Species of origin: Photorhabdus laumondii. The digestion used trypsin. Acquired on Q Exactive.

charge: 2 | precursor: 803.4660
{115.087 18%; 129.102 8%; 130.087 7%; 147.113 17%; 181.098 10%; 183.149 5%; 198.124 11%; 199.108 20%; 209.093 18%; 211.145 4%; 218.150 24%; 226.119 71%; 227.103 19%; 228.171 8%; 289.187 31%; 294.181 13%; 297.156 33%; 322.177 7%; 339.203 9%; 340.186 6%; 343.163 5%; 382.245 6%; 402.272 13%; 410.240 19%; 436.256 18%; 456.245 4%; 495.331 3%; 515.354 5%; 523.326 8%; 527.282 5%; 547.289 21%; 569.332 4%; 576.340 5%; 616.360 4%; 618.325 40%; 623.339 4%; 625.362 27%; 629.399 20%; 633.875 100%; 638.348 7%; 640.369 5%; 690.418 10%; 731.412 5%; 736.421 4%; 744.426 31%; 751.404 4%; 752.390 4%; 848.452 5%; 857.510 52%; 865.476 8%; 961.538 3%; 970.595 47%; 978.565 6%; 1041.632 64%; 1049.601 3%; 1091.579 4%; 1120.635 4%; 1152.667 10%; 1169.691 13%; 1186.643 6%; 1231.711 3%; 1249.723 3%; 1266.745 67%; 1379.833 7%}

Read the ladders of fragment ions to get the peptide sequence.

Charge 2+ and m/z 803.4660 put the neutral mass of the precursor at 1604.917 Da.

The y series goes from the C-terminus, and its starting value is water plus a proton (19.018):
y1 147.113: +128.095 = K
y2 218.150: +71.037 = A
y3 289.187: +71.037 = A
y4 402.272: +113.085 = L/I
y5 515.354: +113.082 = L/I
y6 629.399: +114.045 = N
y7 744.426: +115.027 = D
y8 857.510: +113.084 = L/I
y9 970.595: +113.085 = L/I
y10 1041.632: +71.037 = A
y11 1169.691: +128.059 = Q
y12 1266.745: +97.054 = P
y13 1379.833: +113.088 = L/I
Subtracting the last y ion from MH+: 226.09 = a gap that may be E + P (this step gives no order)

Starting from a proton (1.007), the b series reads from the N-terminus:
b2 227.103: +226.096 = a gap that may be E + P (this step gives no order)
b3 340.186: +113.083 = L/I
b ion 1091.579: +751.393 = an unresolved gap

From these steps alone: [226.096 Da]LPQALLDNLLAAK. Any L could be I.

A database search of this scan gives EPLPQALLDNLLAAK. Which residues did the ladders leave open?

Gap 226.096 -> EP (226.095)
Total: 1604.914 Da calculated, 1604.917 Da from the precursor.

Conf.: 0.99
Identified fragments: 129.102 y1-H2O+; 130.087 y1-NH3+; 147.113 y1+; 183.149 int. PL-CO; 198.124 int. PQ-CO; 199.108 a2+; 209.093 b2-H2O+; 211.145 int. PL; 218.150 y2+; 226.119 int. PQ; 227.103 b2+; 289.187 y3+; 297.156 int. PQA; 322.177 b3-H2O+; 339.203 int. LPQ; 340.186 b3+; 343.163 int. LDN; 402.272 y4+; 410.240 int. LPQA; 436.256 int. PLPQ; 456.245 int. LLDN; 515.354 y5+; 523.326 int. PQALL; 547.289 b5-H2O+; 576.340 y11-H2O++; 618.325 b6-H2O+; 625.362 y12-NH3++; 629.399 y6+; 633.875 y12++; 638.348 int. PQALLD; 690.418 y13++; 731.412 b7-H2O+; 744.426 y7+; 857.510 y8+; 970.595 y9+; 1041.632 y10+; 1091.579 b10+; 1152.667 y11-NH3+; 1169.691 y11+; 1186.643 b11-H2O+; 1249.723 y12-NH3+; 1266.745 y12+; 1379.833 y13+